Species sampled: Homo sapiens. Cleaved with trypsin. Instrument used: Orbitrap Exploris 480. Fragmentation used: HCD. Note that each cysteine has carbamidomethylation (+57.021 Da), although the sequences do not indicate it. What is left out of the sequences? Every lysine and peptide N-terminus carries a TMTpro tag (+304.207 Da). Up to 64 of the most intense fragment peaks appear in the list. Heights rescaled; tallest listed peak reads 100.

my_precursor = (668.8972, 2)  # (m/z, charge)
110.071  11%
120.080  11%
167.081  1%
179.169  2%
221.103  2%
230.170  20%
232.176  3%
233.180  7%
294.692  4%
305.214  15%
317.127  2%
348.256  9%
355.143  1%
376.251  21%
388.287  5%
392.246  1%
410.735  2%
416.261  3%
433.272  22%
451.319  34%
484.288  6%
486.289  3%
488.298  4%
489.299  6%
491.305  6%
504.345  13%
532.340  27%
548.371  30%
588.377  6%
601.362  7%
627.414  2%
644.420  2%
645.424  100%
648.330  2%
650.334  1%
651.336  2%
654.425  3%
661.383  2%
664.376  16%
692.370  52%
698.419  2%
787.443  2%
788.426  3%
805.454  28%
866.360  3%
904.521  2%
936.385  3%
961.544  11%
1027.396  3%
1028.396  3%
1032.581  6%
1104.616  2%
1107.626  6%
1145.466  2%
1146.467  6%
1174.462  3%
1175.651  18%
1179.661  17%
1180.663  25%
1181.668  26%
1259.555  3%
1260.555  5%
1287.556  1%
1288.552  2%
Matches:
- AGVCPPK, probability 99%
Chemical formula: C47[13C]14H103N11[15N]4O15S; Calculated mass: 1335.7830 Da; Precursor mass error: -2.3 ppm; Explained intensity: 60%; Cleavages seen: 6 of 6; Protein: Antileukoproteinase (SLPI, P03973); Position in protein: 32-38; Precursor neutral mass: 1335.780 Da; Stretches of unproven order: none
Ions assigned: 645.42 -> y3, 692.37 -> b4, 451.32 -> y1, 548.37 -> y2, 805.45 -> y4, 532.34 -> b3, 433.27 -> b2, 376.25 -> b1, 664.38 -> a4, 305.21 -> cleaved tag, 504.35 -> a3, 961.54 -> y6, 348.26 -> a1, 788.43 -> y4-NH3, 627.41 -> y3-H2O, 787.44 -> y4-H2O, 317.13 -> int(GVC), 904.52 -> y5, 355.14 -> int(CPP)